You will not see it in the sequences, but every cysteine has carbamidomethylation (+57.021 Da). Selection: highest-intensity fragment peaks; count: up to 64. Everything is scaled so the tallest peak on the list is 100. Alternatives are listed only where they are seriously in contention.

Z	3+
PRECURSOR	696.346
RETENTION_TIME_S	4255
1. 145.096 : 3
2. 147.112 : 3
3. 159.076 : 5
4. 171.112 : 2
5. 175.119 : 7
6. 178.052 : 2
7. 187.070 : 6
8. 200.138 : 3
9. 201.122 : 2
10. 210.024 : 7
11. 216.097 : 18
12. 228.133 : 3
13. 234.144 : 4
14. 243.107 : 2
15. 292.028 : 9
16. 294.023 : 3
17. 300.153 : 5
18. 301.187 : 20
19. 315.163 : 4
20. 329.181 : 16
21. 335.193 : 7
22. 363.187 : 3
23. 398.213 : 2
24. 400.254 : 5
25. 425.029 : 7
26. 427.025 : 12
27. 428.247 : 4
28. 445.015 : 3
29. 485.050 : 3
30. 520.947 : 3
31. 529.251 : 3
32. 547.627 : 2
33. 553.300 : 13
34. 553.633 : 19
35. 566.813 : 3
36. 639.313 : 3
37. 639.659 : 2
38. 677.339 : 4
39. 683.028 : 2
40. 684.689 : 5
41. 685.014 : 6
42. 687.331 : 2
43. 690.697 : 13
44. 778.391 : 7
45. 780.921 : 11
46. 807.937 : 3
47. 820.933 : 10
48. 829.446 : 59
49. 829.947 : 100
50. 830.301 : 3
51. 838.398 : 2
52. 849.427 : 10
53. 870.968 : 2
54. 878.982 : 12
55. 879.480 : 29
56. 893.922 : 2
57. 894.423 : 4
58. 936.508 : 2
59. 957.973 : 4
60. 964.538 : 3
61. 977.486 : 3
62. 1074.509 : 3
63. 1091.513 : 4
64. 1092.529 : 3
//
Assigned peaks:
  145.096 a_2
  147.112 y_1
  301.187 b_3
  838.398 y_7
  893.922 y_15^2+
  894.423 y_15^2+ isotope
  957.973 y_16^2+
Hits:
1. TAKGEKFVMQEEFSRDGK, 0.60
Observed mass: 2086.016 Da

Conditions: Organisms in this study: Homo sapiens and Mus musculus. For digestion, trypsin was used. Recorded on Q Exactive.